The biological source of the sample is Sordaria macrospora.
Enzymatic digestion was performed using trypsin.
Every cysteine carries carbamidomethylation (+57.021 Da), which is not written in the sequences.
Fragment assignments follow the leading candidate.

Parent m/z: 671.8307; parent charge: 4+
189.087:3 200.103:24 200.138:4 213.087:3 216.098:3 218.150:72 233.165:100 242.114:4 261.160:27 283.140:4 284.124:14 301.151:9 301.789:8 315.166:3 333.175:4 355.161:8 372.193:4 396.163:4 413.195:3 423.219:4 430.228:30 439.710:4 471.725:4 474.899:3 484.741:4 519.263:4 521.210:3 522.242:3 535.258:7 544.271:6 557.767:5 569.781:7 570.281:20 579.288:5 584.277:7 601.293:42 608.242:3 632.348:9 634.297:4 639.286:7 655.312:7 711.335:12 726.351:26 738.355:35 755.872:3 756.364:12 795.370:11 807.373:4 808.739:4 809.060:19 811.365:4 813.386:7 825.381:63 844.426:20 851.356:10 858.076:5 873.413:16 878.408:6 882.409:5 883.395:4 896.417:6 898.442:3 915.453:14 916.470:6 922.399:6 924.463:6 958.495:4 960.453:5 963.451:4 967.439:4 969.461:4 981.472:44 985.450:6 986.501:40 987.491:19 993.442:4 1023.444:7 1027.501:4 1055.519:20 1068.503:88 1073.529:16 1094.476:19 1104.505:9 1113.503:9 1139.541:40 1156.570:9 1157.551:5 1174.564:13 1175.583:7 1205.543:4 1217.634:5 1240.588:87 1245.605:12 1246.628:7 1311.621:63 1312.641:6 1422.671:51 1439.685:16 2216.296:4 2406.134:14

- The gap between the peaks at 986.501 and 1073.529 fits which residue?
  The gap amounts to 87.028; the matching residue is serine (S) at residue mass 87.032.

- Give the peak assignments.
  - 218.150: y2
- 333.175: y3
- 430.228: y4
- 544.271: y5
- 601.293: y6
- 301.151: y6++
- 738.355: y7
- 825.381: y8
- 413.195: y8++
- 924.463: y9
- 981.472: y10
- 1068.503: y11
- 1139.541: y12
- 570.281: y12++
- 1240.588: y13
- 1311.621: y14
- 1439.685: y15
- 755.872: y16++
- 261.160: b2
- 632.348: b5
- 844.426: b7
- 915.453: b8
- 986.501: b9
- 1073.529: b10
- 1174.564: b11
- 1245.605: b12
- 200.138: y2-H2O
- 315.166: y3-H2O
- 807.373: y8-H2O
- 963.451: y10-H2O
- 1422.671: y15-NH3
- 711.335: y15-H2O++
- 2406.134: y25-H2O
- 898.442: b8-NH3
- 969.461: b9-NH3
- 1055.519: b10-H2O
- 1156.570: b11-H2O
- 1157.551: b11-NH3
- 579.288: b11-NH3++
- 233.165: a2
- 189.087: ST internal
- 200.103: AQ internal
- 213.087: PD internal
- 216.098: SQ internal
- 284.124: PDA internal
- 355.161: PDAA internal
- 396.163: SHGN internal
- 519.263: FSQR internal

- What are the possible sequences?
  LFSQRPDAASTAQATASGVSHGNPDAK (0.99)

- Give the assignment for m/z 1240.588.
  The peak at m/z 1240.588 is assigned to y13, which represents the last 13 residues (TASGVSHGNPDAK), charge 1+.